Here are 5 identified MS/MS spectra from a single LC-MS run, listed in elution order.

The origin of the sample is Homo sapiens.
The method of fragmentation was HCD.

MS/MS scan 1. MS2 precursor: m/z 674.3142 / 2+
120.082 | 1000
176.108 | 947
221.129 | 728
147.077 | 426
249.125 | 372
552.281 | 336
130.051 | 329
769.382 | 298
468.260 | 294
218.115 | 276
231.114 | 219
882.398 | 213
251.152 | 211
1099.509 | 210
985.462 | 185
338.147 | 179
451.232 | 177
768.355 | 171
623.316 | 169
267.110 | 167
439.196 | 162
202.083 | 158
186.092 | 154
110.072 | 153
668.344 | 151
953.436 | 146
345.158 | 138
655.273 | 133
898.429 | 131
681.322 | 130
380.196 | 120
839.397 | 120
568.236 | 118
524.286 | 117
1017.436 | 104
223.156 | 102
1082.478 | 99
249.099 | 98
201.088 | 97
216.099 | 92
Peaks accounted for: 147.077 (y1 +Q), 218.115 (y2 +A), 468.260 (y4 +HI), 668.344 (y6 +AE), 769.382 (y7 +T), 898.429 (y8 +E), 985.462 (y9 +S), 1099.509 (y10 +N), 249.125 (b2 +FT), 1017.436 (b9), 130.051 (y1-NH3), 201.088 (y2-NH3), 451.232 (y4-NH3), 1082.478 (y10-NH3), 231.114 (b2-H2O), 345.158 (b3-H2O), 221.129 (a2), 202.083 (internal NS), 216.099 (internal TN), 223.156 (internal HI-CO), 249.099 (internal EH-H2O), 251.152 (internal HI), 267.110 (internal EH), 338.147 (internal AEH), 380.196 (internal EHI), 439.196 (internal TAEH), 110.072 (imm(H)), 120.082 (imm(F))
Peptide matches:
1. FTNSETAEHIAQ (prob. 0.99)
Molecular formula: C57H86N16O22
Intensity explained: 71%
Backbone bonds with an ion: 9 of 11
Observed mass: 1346.614 Da

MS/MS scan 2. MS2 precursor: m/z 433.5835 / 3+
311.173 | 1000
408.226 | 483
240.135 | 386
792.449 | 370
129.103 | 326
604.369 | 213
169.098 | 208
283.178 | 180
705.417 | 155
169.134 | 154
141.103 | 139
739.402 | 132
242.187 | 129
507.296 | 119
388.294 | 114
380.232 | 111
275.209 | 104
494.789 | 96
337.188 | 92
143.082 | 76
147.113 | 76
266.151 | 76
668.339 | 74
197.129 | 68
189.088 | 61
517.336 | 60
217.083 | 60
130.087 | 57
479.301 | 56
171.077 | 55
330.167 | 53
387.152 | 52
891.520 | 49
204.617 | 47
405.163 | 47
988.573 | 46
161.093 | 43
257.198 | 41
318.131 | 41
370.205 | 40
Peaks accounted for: 147.113 (y1 +K), 275.209 (y2 +K), 388.294 (y3 +L), 517.336 (y4 +E), 604.369 (y5 +S), 705.417 (y6 +T), 792.449 (y7 +S), 891.520 (y8 +V), 988.573 (y9 +P), 494.789 (y9++), 169.098 (b2 +PA), 240.135 (b3 +A), 311.173 (b4 +A), 408.226 (b5 +P), 507.296 (b6 +V), 129.103 (y1-H2O), 130.087 (y1-NH3), 257.198 (y2-H2O), 141.103 (a2), 283.178 (a4), 380.232 (a5), 479.301 (a6), 143.082 (internal AA), 161.093 (internal ST-CO), 169.134 (internal PV-CO), 171.077 (internal ST-H2O), 189.088 (internal ST), 197.129 (internal PV), 217.083 (internal SE), 242.187 (internal LK), 318.131 (internal TSE), 330.167 (internal SEL), 405.163 (internal STSE)
Peptide matches:
1. PAAAPVSTSELKK (prob. 0.99)
Molecular formula: C57H99N15O19
Intensity explained: 91%
Backbone bonds with an ion: 11 of 12
Observed mass: 1297.729 Da

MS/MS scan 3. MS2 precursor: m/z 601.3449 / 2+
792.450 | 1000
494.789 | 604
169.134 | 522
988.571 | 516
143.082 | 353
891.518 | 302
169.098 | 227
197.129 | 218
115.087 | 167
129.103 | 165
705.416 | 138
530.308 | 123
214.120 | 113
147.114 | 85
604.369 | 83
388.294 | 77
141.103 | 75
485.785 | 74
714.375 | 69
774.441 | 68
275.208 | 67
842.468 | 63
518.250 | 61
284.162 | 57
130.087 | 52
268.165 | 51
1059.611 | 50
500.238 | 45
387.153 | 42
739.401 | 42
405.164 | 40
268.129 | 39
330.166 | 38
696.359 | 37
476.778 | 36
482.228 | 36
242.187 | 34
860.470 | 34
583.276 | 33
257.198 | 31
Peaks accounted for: 147.114 (y1 +K), 275.208 (y2 +K), 388.294 (y3 +L), 604.369 (y5 +SE), 705.416 (y6 +T), 792.450 (y7 +S), 891.518 (y8 +V), 988.571 (y9 +P), 494.789 (y9++), 1059.611 (y10 +A), 530.308 (y10++), 143.082 (b2 +AA), 214.120 (b3 +A), 129.103 (y1-H2O), 130.087 (y1-NH3), 257.198 (y2-H2O), 774.441 (y7-H2O), 485.785 (y9-H2O++), 115.087 (a2), 141.103 (internal AP-CO), 169.098 (internal AP), 169.134 (internal PV-CO), 197.129 (internal PV), 242.187 (internal LK), 268.165 (internal APV), 284.162 (internal PVS), 330.166 (internal SEL), 405.164 (internal STSE)
Peptide matches:
1. AAAPVSTSELKK (prob. 0.99)
Molecular formula: C52H92N14O18
Intensity explained: 91%
Backbone bonds with an ion: 9 of 11
Observed mass: 1200.675 Da

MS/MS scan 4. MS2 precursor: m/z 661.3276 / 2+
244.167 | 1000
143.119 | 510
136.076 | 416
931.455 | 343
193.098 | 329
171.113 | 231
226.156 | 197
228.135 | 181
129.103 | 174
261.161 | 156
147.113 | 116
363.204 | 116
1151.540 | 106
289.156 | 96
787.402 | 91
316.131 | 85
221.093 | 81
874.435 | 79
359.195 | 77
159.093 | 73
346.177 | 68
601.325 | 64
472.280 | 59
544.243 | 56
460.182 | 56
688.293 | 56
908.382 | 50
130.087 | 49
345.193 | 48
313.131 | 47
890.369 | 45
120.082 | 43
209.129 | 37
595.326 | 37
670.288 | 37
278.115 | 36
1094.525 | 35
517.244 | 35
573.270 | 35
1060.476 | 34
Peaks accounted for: 147.113 (y1 +K), 244.167 (y2 +P), 359.195 (y3 +D), 472.280 (y4 +I), 601.325 (y5 +E), 787.402 (y6 +W), 874.435 (y7 +S), 931.455 (y8 +G), 1094.525 (y9 +Y), 1151.540 (y10 +G), 171.113 (b2 +GL), 228.135 (b3 +G), 129.103 (y1-H2O), 130.087 (y1-NH3), 226.156 (y2-H2O), 517.244 (b6-H2O), 1060.476 (b10-H2O), 143.119 (a2), 193.098 (internal GY-CO), 221.093 (internal GY), 278.115 (internal GYG), 316.131 (internal WE), 460.182 (internal GSWE), 544.243 (internal WEID), 136.076 (imm(Y)), 159.093 (imm(W))
Peptide matches:
1. GLGYGSWEIDPK (prob. 0.99)
Molecular formula: C61H88N14O19
Intensity explained: 84%
Backbone bonds with an ion: 10 of 11
Observed mass: 1320.641 Da

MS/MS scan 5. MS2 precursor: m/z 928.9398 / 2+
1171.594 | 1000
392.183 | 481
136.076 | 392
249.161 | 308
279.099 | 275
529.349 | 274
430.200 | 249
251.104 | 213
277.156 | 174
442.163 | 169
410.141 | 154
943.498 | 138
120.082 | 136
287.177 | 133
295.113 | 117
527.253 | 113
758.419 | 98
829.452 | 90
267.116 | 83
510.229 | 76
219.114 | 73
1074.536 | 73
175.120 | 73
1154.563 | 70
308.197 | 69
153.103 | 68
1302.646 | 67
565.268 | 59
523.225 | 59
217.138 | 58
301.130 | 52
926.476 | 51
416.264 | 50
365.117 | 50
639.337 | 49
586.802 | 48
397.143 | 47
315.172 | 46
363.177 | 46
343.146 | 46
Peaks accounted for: 175.120 (y1 +R), 416.264 (y3 +QL), 529.349 (y4 +L), 758.419 (y6 +ND), 829.452 (y7 +A), 943.498 (y8 +N), 1074.536 (y9 +M), 1171.594 (y10 +P), 1302.646 (y11 +M), 277.156 (b2 +LY), 392.183 (b3 +D), 926.476 (y8-NH3), 1154.563 (y10-NH3), 249.161 (a2), 251.104 (internal YD-CO), 267.116 (internal YM-CO), 279.099 (internal YD), 295.113 (internal YM), 343.146 (internal PMN), 410.141 (internal DYM), 442.163 (internal YDY), 136.076 (imm(Y))
Peptide matches:
1. LYDYMPMNANDLQLR (prob. 0.99)
Molecular formula: C81H125N21O25S2
Intensity explained: 75%
Backbone bonds with an ion: 11 of 14
Observed mass: 1855.865 Da